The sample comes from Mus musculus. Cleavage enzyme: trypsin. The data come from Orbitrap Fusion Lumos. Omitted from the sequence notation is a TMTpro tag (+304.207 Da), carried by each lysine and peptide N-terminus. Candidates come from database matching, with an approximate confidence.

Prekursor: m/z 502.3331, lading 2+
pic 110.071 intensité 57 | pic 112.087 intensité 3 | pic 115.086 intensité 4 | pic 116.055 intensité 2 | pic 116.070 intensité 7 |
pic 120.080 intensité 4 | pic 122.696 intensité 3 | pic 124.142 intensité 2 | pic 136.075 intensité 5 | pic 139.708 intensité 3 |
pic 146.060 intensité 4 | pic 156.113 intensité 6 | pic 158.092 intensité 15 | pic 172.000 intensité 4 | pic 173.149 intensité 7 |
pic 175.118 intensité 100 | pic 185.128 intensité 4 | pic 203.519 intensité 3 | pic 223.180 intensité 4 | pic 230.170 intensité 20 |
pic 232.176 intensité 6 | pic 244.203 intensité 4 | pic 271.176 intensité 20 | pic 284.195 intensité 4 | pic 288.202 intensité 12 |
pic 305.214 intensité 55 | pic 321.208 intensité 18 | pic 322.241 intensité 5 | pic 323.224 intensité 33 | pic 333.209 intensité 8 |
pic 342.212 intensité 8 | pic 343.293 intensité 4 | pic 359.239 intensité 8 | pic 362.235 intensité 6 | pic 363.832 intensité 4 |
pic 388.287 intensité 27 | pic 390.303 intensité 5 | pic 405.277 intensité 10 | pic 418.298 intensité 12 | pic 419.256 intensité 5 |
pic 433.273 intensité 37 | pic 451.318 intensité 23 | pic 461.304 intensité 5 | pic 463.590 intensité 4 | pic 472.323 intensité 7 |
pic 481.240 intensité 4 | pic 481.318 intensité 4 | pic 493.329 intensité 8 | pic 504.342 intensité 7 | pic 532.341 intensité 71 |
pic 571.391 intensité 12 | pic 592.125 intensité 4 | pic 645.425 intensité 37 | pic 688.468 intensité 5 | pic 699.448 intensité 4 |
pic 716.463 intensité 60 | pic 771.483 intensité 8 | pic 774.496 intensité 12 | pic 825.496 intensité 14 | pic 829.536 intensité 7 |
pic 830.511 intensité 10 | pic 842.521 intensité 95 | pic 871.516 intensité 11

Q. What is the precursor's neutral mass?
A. Applying (m/z − 1.00728) × 2 yields 1002.652 Da.

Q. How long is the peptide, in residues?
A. It has 7 residues.

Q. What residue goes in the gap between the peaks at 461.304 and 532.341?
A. The observed gap, 71.037, agrees with the residue mass of alanine (A), 71.037.

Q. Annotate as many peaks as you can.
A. 175.118 -> y1 +R; 288.202 -> y2 +L; 359.239 -> y3 +A; 472.323 -> y4 +L; 362.235 -> b1 +G; 461.304 -> b2 +V; 532.341 -> b3 +A; 645.425 -> b4 +L; 716.463 -> b5 +A; 158.092 -> y1-NH3; 271.176 -> y2-NH3; 342.212 -> y3-NH3; 504.342 -> a3; 688.468 -> a5; 493.329 -> p-H2O++; 284.195 -> int VAL; 112.087 -> Imm-R-NH3; 305.214 -> tag ion

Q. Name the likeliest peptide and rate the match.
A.
1. GVALALR [98%]

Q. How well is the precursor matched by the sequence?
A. The calculated m/z equals 502.3328; accordingly, the error equals +0.6 ppm.